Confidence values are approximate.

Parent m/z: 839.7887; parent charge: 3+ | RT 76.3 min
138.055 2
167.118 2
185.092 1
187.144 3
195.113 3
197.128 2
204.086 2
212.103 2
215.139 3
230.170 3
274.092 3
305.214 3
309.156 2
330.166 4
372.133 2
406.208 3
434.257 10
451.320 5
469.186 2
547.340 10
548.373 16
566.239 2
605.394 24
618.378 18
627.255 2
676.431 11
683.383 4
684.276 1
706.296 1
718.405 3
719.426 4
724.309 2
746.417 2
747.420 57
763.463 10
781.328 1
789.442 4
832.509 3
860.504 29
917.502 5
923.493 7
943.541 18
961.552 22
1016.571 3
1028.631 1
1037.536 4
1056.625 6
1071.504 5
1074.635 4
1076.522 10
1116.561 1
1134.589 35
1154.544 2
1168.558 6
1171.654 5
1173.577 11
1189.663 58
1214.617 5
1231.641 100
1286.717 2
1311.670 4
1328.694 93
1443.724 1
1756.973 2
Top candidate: (tmtpro)-ELAEITLDPPPNC(cam)SAGPK(tmtpro)
ID confidence: 0.99
Next best: -
Chemical formula: C98[13C]14H183N23[15N]4O35S; Calculated monoisotopic mass: 2516.3442 Da; Mass error: +0.0 ppm; Matched intensity: 89%; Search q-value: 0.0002
Interpreted peaks: 451.320 y(1), 548.373 y(2), 605.394 y(3), 676.431 y(4), 763.463 y(5), 923.493 y(6), 1037.536 y(7), 1134.589 y(8), 1231.641 y(9), 1328.694 y(10), 1443.724 y(11), 434.257 b(1), 547.340 b(2), 618.378 b(3), 747.420 b(4), 860.504 b(5), 961.552 b(6), 1074.635 b(7), 1189.663 b(8), 1286.717 b(9), 1214.617 y(9)-NH3, 1311.670 y(10)-NH3, 943.541 b(6)-H2O, 1056.625 b(7)-H2O, 1171.654 b(8)-H2O, 719.426 a(4), 832.509 a(5), 167.118 int(PP-CO), 187.144 int(IT-CO), 195.113 int(PP), 197.128 int(IT-H2O), 212.103 int(PN), 215.139 int(IT), 309.156 int(PPN), 330.166 int(TLD), 372.133 int(PNC(cam)), 406.208 int(PPPN), 469.186 int(PPNC(cam)), 566.239 int(PPPNC(cam)), 627.255 int(PPNC(cam)SA), 305.214 cleaved tag

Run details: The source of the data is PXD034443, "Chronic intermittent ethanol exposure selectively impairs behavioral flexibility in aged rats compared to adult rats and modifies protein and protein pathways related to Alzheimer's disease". The sample was prepared from Rattus norvegicus. For digestion, trypsin was used. The instrument was Q Exactive HF.